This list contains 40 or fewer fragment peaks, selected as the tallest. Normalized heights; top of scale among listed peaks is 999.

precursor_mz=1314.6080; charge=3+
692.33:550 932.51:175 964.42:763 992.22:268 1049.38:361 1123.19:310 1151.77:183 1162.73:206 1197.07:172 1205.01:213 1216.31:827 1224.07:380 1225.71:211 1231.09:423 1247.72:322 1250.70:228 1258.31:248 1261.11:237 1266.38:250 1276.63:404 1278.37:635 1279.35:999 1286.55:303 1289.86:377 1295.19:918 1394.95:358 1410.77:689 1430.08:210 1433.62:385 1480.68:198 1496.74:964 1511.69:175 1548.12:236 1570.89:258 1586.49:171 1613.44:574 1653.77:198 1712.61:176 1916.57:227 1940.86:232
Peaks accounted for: 692.33 (y6), 932.51 (b9-18), 1049.38 (y20^2), 1123.19 (y21^2), 1216.31 (y23^2), 1266.38 (y24^2), 1410.77 (b13), 1480.68 (b28-18^2 or b28-17^2), 1496.74 (y28^2), 1511.69 (b14)
What it could be:
- FLGPFSEATPSYLTGEFPGDYGWDTAGLSADPETFAK: 60%
Precursor neutral mass: 3940.802 Da

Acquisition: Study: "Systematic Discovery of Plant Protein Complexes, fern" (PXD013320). In terms of species, the sample is from Ceratopteris richardii. Experimental condition: run type: fraction series; material: frond extract; extract: native extract, size exclusion chromatography. Enzyme: trypsin. Data were collected on Orbitrap Fusion. Fragment m/z values are accurate only to about 0.5.